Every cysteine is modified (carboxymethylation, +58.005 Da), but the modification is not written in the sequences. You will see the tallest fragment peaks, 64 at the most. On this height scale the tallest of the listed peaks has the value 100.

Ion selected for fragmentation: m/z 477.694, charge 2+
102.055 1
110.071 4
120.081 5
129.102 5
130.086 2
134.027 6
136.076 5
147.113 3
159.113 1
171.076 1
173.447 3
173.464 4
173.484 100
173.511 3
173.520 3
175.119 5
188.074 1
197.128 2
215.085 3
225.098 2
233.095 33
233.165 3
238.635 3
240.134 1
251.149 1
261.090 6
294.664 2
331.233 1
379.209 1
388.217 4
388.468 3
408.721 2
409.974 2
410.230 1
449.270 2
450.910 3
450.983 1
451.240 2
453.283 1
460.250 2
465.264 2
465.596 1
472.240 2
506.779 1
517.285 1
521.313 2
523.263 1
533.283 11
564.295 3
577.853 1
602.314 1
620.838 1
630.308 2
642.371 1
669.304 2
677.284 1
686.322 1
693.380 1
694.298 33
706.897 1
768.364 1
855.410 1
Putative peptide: CVCGPGFR (high)
Chemical formula: C39H59N11O13S2; Calculated mass: 953.3735 Da; Matched intensity: 33%; Bond coverage: 5 of 7; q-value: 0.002
Identified fragments:
102.055 1 ?
110.071 4 ?
120.081 5 imm F
129.102 5 ?
130.086 2 ?
134.027 6 a(1)
136.076 5 ?
147.113 3 ?
159.113 1 ?
171.076 1 ?
173.447 3 ?
173.464 4 ?
173.484 100 ?
173.511 3 ?
173.520 3 ?
175.119 5 y(1)
188.074 1 ?
197.128 2 ?
215.085 3 ?
225.098 2 ?
233.095 33 a(2)
233.165 3 ?
238.635 3 y(4)++
240.134 1 ?
251.149 1 ?
261.090 6 b(2)
294.664 2 ?
331.233 1 ?
379.209 1 y(3)
388.217 4 ?
388.468 3 ?
408.721 2 ?
409.974 2 ?
410.230 1 ?
449.270 2 ?
450.910 3 ?
450.983 1 ?
451.240 2 ?
453.283 1 ?
460.250 2 ?
465.264 2 ?
465.596 1 ?
472.240 2 ?
506.779 1 ?
517.285 1 ?
521.313 2 ?
523.263 1 ?
533.283 11 y(5)
564.295 3 ?
577.853 1 ?
602.314 1 ?
620.838 1 ?
630.308 2 ?
642.371 1 ?
669.304 2 ?
677.284 1 ?
686.322 1 ?
693.380 1 ?
694.298 33 y(6)
706.897 1 ?
768.364 1 ?
855.410 1 ?

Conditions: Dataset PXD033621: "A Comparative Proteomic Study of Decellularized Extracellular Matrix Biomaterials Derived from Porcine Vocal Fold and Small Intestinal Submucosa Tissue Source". The sample was taken from Sus scrofa. Conditions of this sample: material: vocal fold; treatment: native (not decellularized). The proteins had been digested by trypsin. Spectra were acquired on Orbitrap Fusion.